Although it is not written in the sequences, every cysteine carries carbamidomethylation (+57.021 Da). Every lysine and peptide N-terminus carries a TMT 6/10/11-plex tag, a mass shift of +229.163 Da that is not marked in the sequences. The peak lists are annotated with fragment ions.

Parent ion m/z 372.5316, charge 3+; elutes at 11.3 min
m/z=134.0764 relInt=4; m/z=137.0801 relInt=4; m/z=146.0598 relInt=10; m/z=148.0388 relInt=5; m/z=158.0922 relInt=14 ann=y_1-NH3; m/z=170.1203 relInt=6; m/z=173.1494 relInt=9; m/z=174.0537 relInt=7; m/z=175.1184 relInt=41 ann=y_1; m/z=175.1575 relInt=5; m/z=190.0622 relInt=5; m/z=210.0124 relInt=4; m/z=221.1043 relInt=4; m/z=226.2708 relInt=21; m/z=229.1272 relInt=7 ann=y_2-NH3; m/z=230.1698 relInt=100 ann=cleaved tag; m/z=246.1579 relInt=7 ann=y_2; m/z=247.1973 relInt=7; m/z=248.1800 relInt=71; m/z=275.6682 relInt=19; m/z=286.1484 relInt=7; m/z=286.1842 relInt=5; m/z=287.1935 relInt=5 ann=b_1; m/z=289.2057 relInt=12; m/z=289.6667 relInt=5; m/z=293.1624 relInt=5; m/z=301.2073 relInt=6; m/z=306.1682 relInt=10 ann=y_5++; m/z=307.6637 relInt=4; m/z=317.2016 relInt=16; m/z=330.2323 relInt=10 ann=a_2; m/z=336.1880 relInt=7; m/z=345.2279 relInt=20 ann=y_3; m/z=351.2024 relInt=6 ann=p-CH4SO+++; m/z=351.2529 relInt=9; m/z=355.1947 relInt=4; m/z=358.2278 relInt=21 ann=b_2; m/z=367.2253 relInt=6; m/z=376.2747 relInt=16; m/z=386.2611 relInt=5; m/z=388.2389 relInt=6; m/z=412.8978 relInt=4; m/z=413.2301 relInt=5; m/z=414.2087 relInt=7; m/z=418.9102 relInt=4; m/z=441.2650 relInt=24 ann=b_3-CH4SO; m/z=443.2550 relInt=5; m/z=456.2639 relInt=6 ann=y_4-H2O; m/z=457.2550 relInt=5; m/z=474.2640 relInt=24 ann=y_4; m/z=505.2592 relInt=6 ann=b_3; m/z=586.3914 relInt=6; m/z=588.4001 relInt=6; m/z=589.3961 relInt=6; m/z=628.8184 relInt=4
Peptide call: GAM[+15.9949]HEVAR
Estimated confidence: 0.99
Elemental formula: C43[13C]4H79N14[15N]O14S
Theoretical neutral mass: 1114.5756 Da
Precursor mass error: -2.4 ppm
Protein: Zinc finger HIT domain-containing protein 2 (ZNHIT2, Q9UHR6)
Location: 285-292
Residues the ladder does not order: none

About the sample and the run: The analysed material came from Homo sapiens. Cell pellets lysed in SDT buffer, FASP trypsin digestion, TMT 6-plex labelling, high-pH reverse-phase fractionation, nanoLC C18 separation, Orbitrap data-dependent top10 HCD acquisition in positive mode. Recorded for this sample: strain: SaOS-2; material: osteosarcoma cells; tmt mix: MST4 overexpression and empty vector control, three replicates each. The peptides result from digestion with trypsin. The peptide ions were fragmented by HCD; the mass spectrometer was Orbitrap Fusion.